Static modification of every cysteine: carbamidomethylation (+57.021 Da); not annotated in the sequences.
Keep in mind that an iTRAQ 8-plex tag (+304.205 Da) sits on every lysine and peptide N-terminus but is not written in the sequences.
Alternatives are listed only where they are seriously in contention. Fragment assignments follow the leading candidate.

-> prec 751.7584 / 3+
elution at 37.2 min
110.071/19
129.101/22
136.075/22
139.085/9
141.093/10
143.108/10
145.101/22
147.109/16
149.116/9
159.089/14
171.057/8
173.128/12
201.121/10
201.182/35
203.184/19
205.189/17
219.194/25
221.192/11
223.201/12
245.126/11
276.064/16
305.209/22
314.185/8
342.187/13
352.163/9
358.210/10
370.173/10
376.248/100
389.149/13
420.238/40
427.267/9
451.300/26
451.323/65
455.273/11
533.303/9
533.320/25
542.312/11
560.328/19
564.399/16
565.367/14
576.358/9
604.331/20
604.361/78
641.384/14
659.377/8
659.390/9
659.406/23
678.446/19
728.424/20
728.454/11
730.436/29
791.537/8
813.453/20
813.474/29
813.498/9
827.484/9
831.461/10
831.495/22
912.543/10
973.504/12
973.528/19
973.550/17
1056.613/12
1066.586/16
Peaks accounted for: y1 451.32 | y2 564.40 | y3 678.45 | y4 791.54 | y6 1066.59 | b1 376.25 | b3 560.33 | b4 659.41 | b5 730.44 | b6 831.50 | b4-H2O 641.38 | b6-H2O 813.47 | b7-H2O 912.54 | b9-H2O 1056.61 | ICD internal 389.15
Peptide matches:
- APSVATVGSICDLNLK, 99%
Modifications: only the fixed ones
Chemical formula: C84[13C]14H169N25[15N]2O30S
Calculated monoisotopic mass: 2252.2660 Da
Matched intensity: 33%
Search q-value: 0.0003
Organism: Felis catus
Neutral mass: 2252.253 Da
Order not shown by the fragments: P2-S3, V7-I10, C11-D12

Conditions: Origin (species): Felis catus. The proteins underwent trypsin digestion. Source instrument: TripleTOF 5600.